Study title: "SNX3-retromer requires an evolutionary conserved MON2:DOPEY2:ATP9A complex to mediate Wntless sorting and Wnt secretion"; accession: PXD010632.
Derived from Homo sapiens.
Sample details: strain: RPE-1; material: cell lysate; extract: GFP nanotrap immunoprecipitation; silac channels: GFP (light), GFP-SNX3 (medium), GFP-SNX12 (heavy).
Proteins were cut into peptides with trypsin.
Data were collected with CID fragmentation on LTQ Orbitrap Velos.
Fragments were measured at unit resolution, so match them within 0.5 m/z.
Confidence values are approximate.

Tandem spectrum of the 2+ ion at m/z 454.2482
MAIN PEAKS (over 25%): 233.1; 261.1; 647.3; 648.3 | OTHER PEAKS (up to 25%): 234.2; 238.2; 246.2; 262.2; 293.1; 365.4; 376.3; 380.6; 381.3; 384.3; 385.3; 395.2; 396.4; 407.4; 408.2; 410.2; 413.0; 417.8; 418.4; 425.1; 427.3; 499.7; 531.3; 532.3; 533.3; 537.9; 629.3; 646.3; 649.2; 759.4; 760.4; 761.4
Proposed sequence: FLDFFSK[+4.0251]
Estimated confidence: near certain
Other contenders: none in contention
Molecular formula: C46H58[2H]4N8O11
Precursor error: +3.2 ppm
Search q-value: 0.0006
Protein match: Serine-protein kinase ATM (ATM, Q13315)
Residues: 209-215
Observed mass: 906.482 Da
Order not shown by the fragments: F4-K7
Labelled peaks: 532.3: y4; 647.3: y5; 760.4: y6; 261.1: b2; 376.3: b3; 233.1: a2; 533.3: y4 isotope; 648.3: y5 isotope; 761.4: y6 isotope